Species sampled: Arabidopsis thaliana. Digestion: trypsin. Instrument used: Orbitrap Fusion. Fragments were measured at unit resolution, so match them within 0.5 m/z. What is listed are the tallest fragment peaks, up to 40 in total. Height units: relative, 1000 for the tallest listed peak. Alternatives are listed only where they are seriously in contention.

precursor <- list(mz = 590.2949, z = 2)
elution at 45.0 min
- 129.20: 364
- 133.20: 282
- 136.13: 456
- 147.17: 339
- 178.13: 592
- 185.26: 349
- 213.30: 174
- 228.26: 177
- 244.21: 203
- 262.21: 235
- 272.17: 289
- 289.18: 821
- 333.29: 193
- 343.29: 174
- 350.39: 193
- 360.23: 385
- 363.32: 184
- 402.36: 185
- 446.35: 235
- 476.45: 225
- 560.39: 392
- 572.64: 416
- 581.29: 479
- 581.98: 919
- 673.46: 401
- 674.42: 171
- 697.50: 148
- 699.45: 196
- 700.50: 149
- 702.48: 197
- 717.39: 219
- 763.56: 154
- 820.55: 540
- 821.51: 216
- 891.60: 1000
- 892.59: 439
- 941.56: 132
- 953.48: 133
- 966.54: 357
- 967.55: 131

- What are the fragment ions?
  y1 147.17 | y2 262.21 | y3 333.29 | y4 446.35 | y5 560.39 | y6 673.46 | y7 820.55 | y8 891.60 | b2 289.18 | b3 360.23 | y1-H2O 129.20 | y2-H2O 244.21 | b2-NH3 272.17 | b3-NH3 343.29 | b6-NH3 717.39 | a1 133.20 | parent-H2O++ 581.29 | y6 isotope 674.42 | y7 isotope 821.51 | y8 isotope 892.59

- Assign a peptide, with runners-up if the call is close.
  C[Carbamidomethyl]QAFINLADK (0.99)

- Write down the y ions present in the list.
  y1, y2, y3, y4, y5, y6, y7 and y8.

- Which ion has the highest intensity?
  m/z 891.60 is y8: the last 8 residues (AFINLADK), charge 1+.

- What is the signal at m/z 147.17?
  m/z 147.17 is assigned as y1, that is, the last residue (K), charge 1+.